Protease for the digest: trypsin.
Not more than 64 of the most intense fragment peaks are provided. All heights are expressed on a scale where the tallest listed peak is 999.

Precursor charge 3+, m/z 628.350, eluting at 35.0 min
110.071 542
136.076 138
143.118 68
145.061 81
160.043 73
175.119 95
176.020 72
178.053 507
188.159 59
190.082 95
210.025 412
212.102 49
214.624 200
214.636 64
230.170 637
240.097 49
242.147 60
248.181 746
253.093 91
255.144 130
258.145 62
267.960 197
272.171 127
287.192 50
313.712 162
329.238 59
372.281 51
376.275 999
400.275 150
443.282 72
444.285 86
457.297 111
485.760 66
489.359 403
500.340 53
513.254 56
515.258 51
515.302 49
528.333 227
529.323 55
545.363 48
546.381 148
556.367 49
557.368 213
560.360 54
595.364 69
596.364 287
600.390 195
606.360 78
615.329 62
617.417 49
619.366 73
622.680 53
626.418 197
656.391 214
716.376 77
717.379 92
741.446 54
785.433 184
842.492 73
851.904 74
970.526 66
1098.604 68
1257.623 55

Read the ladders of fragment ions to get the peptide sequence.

The 3+ precursor at m/z 628.350 corresponds to a neutral mass of 1882.028 Da.

y series, C-terminal end first, starting from the mass of water plus a proton (19.018):
y1 376.275: +357.257 = K(+229.16)
y2 489.359: +113.084 = L/I
y3 626.418: +137.059 = H
y4 741.446: +115.028 = D
y5 842.492: +101.046 = T
y? 1098.604: +256.112 = perhaps Q + Q
What remains between the final y ion and the whole peptide (MH+)? 784.43 = residues not identified by this step

Stepping through the b ions from the N-terminus, beginning from a proton (1.007):
b1 287.192: +286.185 = G with the terminal +229.16
b2 400.275: +113.083 = L/I
b3 457.297: +57.022 = G
b4 528.333: +71.036 = A
b5 656.391: +128.058 = Q
b6 785.433: +129.042 = E
b? 1257.623: +472.190 = residues not identified by this step
From the last b ion to the whole peptide (MH+, less water): 607.40 = residues not identified by this step

That gives (+229.16)-GLGAQE[256.112 Da]TDHLK(+229.16); these steps do not settle the rest. Any L could be I.

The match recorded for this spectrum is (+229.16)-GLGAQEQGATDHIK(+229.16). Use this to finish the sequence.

QGA weighs 256.117, for the gap of 256.112.
Its calculated mass is 1882.031 Da, and the precursor gives 1882.028.

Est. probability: 0.99
Peak assignments: imm H (110.071), whole tag (230.170), int. LGA (242.147), b(1) (287.192), y(3)²⁺ (313.712), a(2) (372.281), y(1) (376.275), b(2) (400.275), b(3) (457.297), y(2) (489.359), a(4) (500.340), b(4) (528.333), precursor-NH3³⁺ (622.680), y(3) (626.418), b(5) (656.391), y(4) (741.446), b(6) (785.433), y(5) (842.492), y(8) (1098.604), b(11) (1257.623)